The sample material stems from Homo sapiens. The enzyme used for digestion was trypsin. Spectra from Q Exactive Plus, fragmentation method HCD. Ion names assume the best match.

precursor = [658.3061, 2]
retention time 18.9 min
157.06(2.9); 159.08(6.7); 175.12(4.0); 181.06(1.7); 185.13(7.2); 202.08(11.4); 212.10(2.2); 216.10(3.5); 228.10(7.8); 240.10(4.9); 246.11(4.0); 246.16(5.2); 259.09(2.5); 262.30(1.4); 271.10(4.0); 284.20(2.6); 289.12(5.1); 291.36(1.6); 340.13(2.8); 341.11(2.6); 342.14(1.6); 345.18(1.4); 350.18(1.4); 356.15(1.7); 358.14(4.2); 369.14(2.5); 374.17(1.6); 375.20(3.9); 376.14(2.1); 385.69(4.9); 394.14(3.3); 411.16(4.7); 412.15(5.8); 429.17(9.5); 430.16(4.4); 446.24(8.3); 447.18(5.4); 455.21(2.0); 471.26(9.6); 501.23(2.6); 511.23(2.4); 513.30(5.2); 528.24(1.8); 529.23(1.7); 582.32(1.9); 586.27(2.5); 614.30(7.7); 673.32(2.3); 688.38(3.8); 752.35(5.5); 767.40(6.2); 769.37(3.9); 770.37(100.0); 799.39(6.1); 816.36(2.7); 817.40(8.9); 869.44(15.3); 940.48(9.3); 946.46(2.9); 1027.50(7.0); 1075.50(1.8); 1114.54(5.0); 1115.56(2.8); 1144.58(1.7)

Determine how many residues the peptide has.
13 residues in total.

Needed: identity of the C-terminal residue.
Arginine [R].

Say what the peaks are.
185.13	y1+
471.26	y4+
673.32	y6+
770.37	y7+
385.69	y7++
869.44	y8+
940.48	y9+
1027.50	y10+
1114.54	y11+
202.08	b2+
289.12	b3+
447.18	b5+
271.10	b3-H2O+
358.14	b4-H2O+
429.17	b5-H2O+
430.16	b5-NH3+
528.24	b6-H2O+
529.23	b6-NH3+
159.08	int SA
216.10	int SQ
228.10	int SSA-H2O
246.11	int SSA
345.18	int SSAV

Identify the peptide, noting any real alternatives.
SNSSAVPSDSQAR[Label:13C(6)15N(4)] (prob. 0.99)

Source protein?
Single-stranded DNA-binding protein 2 (SSBP2, P81877), residues 7 to 19.

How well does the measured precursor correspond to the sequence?
Since the calculated m/z is 658.3092, the error works out to -4.8 ppm.